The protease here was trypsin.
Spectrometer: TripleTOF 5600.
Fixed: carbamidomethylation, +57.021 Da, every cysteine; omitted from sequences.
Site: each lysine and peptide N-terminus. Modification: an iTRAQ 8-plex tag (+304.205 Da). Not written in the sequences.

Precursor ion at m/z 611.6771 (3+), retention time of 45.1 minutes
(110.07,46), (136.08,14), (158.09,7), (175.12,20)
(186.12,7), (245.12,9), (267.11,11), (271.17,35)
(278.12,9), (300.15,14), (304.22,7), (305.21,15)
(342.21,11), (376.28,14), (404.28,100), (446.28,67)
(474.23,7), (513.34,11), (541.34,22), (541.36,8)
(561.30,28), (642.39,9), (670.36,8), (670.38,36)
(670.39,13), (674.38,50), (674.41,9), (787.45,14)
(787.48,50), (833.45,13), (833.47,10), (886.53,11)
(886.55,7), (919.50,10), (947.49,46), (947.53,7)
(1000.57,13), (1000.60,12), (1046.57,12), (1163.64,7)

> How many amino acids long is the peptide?
Length: 13 residues.

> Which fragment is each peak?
{"175.12": "y1", "446.28": "y4", "561.30": "y5", "674.38": "y6", "787.48": "y7", "886.53": "y8", "1000.57": "y9", "1163.64": "y10", "404.28": "b1", "541.34": "b2", "271.17": "b2^2", "670.38": "b3", "833.45": "b4", "947.49": "b5", "1046.57": "b6", "158.09": "y1-NH3", "245.12": "y2-NH3", "376.28": "a1", "513.34": "a2", "642.39": "a3", "919.50": "a5", "267.11": "internal HE", "278.12": "internal YN", "300.15": "internal LDA", "342.21": "internal LLD", "110.07": "imm(H)", "136.08": "imm(Y)"}

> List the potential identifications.
VHEYNVLLDALSR (very strong, 99%)

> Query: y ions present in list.
y1, y4, y5, y6, y7, y8, y9 and y10.